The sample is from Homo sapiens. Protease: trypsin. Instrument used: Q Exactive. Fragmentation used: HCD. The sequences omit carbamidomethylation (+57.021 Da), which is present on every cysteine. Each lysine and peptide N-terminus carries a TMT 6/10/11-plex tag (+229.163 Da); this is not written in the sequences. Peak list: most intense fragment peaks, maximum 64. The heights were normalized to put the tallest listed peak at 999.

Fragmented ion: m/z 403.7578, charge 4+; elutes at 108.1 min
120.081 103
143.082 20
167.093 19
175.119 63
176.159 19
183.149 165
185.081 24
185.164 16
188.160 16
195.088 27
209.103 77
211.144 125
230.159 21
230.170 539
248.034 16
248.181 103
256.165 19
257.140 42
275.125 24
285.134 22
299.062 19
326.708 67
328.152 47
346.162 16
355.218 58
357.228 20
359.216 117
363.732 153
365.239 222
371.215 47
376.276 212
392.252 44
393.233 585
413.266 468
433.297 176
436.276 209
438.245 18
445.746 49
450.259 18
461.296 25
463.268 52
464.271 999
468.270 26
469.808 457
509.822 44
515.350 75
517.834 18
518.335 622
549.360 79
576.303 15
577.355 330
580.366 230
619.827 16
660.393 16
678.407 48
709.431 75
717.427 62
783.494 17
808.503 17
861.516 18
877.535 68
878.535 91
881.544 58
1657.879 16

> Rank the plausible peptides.
- YALPLVGHRK, firm

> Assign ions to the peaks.
376.276 is y(1), 363.732 is y(4)++, 413.266 is y(5)++, 469.808 is y(6)++, 518.335 is y(7)++, 393.233 is b(1), 464.271 is b(2), 577.355 is b(3), 515.350 is y(2)-NH3, 326.708 is y(3)-NH3++, 709.431 is y(4)-NH3, 355.218 is y(4)-NH3++, 808.503 is y(5)-NH3, 461.296 is y(6)-NH3++, 509.822 is y(7)-NH3++, 365.239 is a(1), 436.276 is a(2), 549.360 is a(3), 167.093 is internal GH-CO, 183.149 is internal LP-CO, 195.088 is internal GH, 211.144 is internal LP, 450.259 is internal VGHR, 660.393 is internal PLVGHR, 230.170 is whole tag

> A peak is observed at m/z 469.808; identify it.
mz=469.808; ion=y(6)++; description=the last 6 residues (LVGHRK), charge 2+

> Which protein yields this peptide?
Protein disulfide-isomerase A4 (PDIA4, P13667), residues 392 to 401.

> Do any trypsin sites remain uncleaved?
1 missed: after R9.

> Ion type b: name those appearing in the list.
b1, b2 and b3.